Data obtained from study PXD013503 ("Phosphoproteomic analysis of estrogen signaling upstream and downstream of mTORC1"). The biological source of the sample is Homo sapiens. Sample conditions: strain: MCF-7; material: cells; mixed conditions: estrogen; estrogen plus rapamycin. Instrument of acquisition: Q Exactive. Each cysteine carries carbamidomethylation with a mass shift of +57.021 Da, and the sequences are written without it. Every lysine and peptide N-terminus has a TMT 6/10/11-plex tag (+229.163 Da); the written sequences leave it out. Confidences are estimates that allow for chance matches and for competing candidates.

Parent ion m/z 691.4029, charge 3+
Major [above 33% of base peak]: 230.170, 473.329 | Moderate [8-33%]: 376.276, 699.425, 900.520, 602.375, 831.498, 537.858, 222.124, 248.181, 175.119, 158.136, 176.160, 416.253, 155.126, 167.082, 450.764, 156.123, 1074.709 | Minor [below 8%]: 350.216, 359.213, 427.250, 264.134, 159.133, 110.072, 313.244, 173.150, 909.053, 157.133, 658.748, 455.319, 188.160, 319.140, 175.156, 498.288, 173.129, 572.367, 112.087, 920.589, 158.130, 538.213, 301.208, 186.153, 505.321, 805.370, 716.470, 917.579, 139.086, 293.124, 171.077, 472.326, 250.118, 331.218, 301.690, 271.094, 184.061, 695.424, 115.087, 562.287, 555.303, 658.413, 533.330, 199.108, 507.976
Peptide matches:
1) EKDS(+79.97)PFKPK, 99%
Theoretical neutral mass: 2071.1890 Da; Precursor error: -1.0 ppm; Intensity explained: 52%; Bonds covered: 6 of 8; Protein: Retinoblastoma-binding protein 5 (RBBP5, Q15291); Residues: 494-502; Neutral mass: 2071.187 Da
Peak labels:
230.170 whole tag
473.329 y(2)
376.276 y(1)
900.520 b(4)-H3PO4
831.498 b(3)
537.858 y(5)²⁺
416.253 b(3)²⁺
450.764 b(4)-H3PO4²⁺
1074.709 y(5)
359.213 b(1)
658.748 prec-H3PO4³⁺
455.319 y(2)-H2O
572.367 y(6)-H3PO4²⁺
716.470 b(2)
331.218 a(1)